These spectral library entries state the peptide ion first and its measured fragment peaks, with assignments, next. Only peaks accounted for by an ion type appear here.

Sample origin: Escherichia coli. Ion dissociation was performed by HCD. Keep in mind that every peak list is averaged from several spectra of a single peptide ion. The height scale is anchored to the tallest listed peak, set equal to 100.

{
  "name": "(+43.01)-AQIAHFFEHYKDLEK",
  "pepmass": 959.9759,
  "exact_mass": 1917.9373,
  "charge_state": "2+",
  "mzs": [147.114, 214.157, 242.152, 243.111, 258.147, 276.157, 313.189, 356.196, 389.243, 427.232, 504.270, 564.292, 632.368, 711.360, 746.869, 756.864, 765.866, 782.393, 795.429, 822.407, 838.931, 886.931, 915.464, 932.489, 950.982, 951.473, 1061.533, 1124.536, 1208.603, 1355.673, 1492.730, 1563.771],
  "intensities": [30, 22, 19, 100, 16, 16, 22, 73, 38, 36, 42, 36, 25, 26, 40, 15, 23, 31, 25, 23, 18, 36, 71, 29, 25, 64, 17, 16, 47, 58, 56, 41],
  "label": ["y1", "int QI-CO", "int QI", "b2", "y2-H2O", "y2", "int QIA", "b3", "y3", "b4", "y4", "b5", "y5", "b6", "y11++", "b12-H2O++", "b12++", "y12++", "y6", "b13++", "y13++", "b14++", "y7-NH3", "y7", "precursor-H2O++", "precursor-NH3++", "y8", "b9", "y9", "y10", "y11", "y12"]
}
Confidence in the match: high

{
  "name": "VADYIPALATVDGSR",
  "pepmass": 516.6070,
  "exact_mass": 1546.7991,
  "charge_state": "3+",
  "mzs": [136.077, 143.119, 171.114, 175.121, 286.142, 319.175, 434.202, 634.320, 689.358, 705.355],
  "intensities": [58, 100, 69, 39, 15, 24, 21, 23, 22, 26],
  "label": ["imm(Y)", "a2", "b2", "y1", "b3", "y3", "y4", "y6", "y13++", "y7"]
}
Confidence in the match: high

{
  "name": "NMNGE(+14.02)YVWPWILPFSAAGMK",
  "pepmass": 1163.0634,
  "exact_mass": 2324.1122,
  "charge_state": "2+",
  "mzs": [218.098, 230.116, 246.093, 335.180, 360.138, 397.226, 406.215, 417.159, 477.253, 564.283, 805.320, 808.408, 921.494, 991.407, 1008.428, 1034.586, 1220.667, 1317.713, 1485.791, 1503.795],
  "intensities": [4, 3, 11, 3, 3, 10, 5, 3, 3, 7, 9, 66, 29, 9, 6, 10, 7, 100, 3, 49],
  "label": ["a2", "int SAA", "b2", "y3", "b3", "int PWI", "y4", "b4", "y5", "y6", "b7-NH3", "y8", "y9", "b8-NH3", "b8", "y10", "y11", "y12", "y13-H2O", "y13"]
}
Confidence in the match: high

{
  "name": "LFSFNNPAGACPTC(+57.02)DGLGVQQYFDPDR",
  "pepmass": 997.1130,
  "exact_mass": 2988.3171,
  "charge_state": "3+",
  "mzs": [120.079, 136.074, 175.117, 199.106, 233.162, 257.122, 261.156, 348.191, 349.147, 370.168, 387.194, 502.220, 525.732, 649.286, 706.313, 723.336, 812.347, 874.403, 891.419, 922.392, 940.405, 1002.452, 1019.484, 1050.455, 1051.438, 1068.463, 1104.478, 1167.523, 1207.518, 1224.548],
  "intensities": [9, 10, 21, 3, 6, 4, 5, 3, 4, 5, 100, 20, 3, 15, 8, 8, 21, 5, 4, 3, 16, 5, 5, 4, 14, 38, 4, 7, 4, 36],
  "label": ["imm(F)", "imm(Y)", "y1", "int PT", "a2", "int QQ", "b2", "b3", "int SFN", "y3-NH3", "y3", "y4", "y8-H2O++", "y5", "b6-NH3", "b6", "y6", "b8-NH3", "b8", "y7-H2O", "y7", "b10-NH3", "b10", "y8-H2O", "y8-NH3", "y8", "b11-H2O", "y9", "y10-NH3", "y10"]
}
Confidence in the match: high